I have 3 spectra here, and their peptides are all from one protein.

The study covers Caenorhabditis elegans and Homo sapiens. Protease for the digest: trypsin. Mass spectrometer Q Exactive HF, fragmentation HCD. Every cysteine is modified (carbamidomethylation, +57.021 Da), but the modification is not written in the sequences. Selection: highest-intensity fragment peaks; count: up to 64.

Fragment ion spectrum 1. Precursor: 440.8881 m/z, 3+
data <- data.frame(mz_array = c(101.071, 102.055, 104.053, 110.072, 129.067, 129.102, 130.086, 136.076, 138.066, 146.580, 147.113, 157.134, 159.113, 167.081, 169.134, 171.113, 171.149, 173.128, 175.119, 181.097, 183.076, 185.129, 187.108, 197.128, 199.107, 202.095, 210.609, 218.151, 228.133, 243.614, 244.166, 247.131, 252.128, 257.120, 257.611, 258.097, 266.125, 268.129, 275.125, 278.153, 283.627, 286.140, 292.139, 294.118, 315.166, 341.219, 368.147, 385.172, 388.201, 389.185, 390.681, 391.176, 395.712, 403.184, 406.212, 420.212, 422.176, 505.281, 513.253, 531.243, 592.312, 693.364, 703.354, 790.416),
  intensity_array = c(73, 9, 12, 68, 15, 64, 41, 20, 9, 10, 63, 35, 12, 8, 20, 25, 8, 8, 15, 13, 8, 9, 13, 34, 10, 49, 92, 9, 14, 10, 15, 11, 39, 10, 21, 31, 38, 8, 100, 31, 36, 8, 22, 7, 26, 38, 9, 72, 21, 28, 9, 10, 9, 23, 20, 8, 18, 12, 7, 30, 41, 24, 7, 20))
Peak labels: 147.113 = y1, 278.153 = y2, 406.212 = y3, 505.281 = y4, 592.312 = y5, 693.364 = y6, 790.416 = y7, 395.712 = y7^2+, 275.125 = b2, 138.066 = b2^2+, 403.184 = b3, 202.095 = b3^2+, 531.243 = b4, 266.125 = b4^2+, 129.102 = y1-18, 130.086 = y1-17, 388.201 = y3-18, 389.185 = y3-17, 385.172 = b3-18, 257.611 = b4-17^2+, 513.253 = b9-18^2+, 247.131 = a2, 159.113 = internal SV-28, 171.113 = internal PT-28, 181.097 = internal PT-18, 187.108 = internal SV, 199.107 = internal PT, 228.133 = internal VQ, 268.129 = internal PTS-18, 286.140 = internal PTS, 315.166 = internal SVQ, 101.071 = immonium Q, 104.053 = immonium M, 110.072 = immonium H
Sequence: HHQQPTSVQMK
Assignment confidence: 0.99
Other contenders: none found

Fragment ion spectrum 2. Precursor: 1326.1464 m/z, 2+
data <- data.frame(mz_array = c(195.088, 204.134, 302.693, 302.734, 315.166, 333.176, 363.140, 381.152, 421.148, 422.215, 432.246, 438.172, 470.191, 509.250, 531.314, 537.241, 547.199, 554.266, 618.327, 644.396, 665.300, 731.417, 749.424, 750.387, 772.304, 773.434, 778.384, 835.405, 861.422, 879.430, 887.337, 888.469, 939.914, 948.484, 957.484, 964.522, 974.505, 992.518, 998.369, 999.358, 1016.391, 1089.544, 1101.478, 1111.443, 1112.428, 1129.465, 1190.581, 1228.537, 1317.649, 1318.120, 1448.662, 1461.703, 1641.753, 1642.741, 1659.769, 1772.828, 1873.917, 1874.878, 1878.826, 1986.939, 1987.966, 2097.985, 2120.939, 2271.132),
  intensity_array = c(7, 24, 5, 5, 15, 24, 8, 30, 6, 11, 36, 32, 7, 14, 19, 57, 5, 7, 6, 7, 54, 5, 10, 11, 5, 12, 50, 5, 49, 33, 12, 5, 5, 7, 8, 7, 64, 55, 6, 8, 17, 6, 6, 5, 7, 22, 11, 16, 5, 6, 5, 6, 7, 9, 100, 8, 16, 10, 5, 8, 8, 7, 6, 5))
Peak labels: 204.134 = y2, 333.176 = y3, 432.246 = y4, 531.314 = y5, 644.396 = y6, 773.434 = y7, 888.469 = y8, 1089.544 = y10, 1190.581 = y11, 1448.662 = y13, 1659.769 = y15, 1772.828 = y16, 1873.917 = y17, 2271.132 = y21, 381.152 = b3, 438.172 = b4, 537.241 = b5, 665.300 = b6, 778.384 = b7, 879.430 = b8, 992.518 = b9, 1461.703 = b13, 1878.826 = b17, 939.914 = b17^2+, 2120.939 = b19, 315.166 = y3-18, 957.484 = y9-18, 1641.753 = y15-18, 1642.741 = y15-17, 2097.985 = y19-17, 363.140 = b3-18, 421.148 = b4-17, 861.422 = b8-18, 974.505 = b9-18, 750.387 = a7, 964.522 = a9, 195.088 = internal HG, 422.215 = internal QHGV, 470.191 = internal PNEE
Sequence: DQHGVQITIPNEETNSDEIVVEGK
Assignment confidence: 0.99
Other contenders: none found

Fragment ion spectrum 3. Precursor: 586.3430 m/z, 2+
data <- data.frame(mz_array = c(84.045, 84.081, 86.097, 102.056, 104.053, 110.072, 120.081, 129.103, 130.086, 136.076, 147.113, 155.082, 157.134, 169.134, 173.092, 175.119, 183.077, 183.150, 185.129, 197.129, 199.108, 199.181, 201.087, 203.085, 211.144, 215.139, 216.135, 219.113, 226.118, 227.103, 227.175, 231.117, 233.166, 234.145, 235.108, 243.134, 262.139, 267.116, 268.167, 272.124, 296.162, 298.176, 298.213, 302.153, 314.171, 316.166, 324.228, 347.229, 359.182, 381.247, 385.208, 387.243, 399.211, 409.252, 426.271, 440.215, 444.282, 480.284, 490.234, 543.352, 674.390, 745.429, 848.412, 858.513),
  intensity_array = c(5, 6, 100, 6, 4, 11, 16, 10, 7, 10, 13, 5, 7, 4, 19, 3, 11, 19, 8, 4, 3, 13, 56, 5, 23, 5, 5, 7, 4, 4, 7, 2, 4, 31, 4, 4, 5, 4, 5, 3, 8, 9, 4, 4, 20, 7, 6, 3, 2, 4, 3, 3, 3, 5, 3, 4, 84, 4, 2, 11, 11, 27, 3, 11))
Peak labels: 147.113 = y1, 234.145 = y2, 347.229 = y3, 444.282 = y4, 543.352 = y5, 674.390 = y6, 745.429 = y7, 858.513 = y8, 201.087 = b2, 314.171 = b3, 129.103 = y1-18, 130.086 = y1-17, 216.135 = y2-18, 426.271 = y4-18, 183.077 = b2-18, 296.162 = b3-18, 480.284 = b5-18, 102.056 = a1, 173.092 = a2, 157.134 = internal AL-28, 169.134 = internal VP-28, 183.150 = internal PI-28, 185.129 = internal AL, 197.129 = internal VP, 199.181 = internal LL-28, 203.085 = internal AM, 211.144 = internal PI, 227.175 = internal LL, 231.117 = internal MV, 298.176 = internal PIS, 298.213 = internal ALL, 302.153 = internal AMV, 84.045 = immonium E-18, 84.081 = immonium K-17, 86.097 = immonium L/I, 104.053 = immonium M
Sequence: EALLAMVPISK
Assignment confidence: 0.99
Other contenders: none found

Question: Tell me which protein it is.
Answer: K Homology domain-containing protein (vgln-1, Q17832, Caenorhabditis elegans).

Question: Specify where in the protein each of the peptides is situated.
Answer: DQHGVQITIPNEETNSDEIVVEGK (446-469), EALLAMVPISK (920-930), HHQQPTSVQMK (1171-1181).

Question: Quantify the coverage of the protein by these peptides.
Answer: 4% of the sequence (46 out of 1220 residues).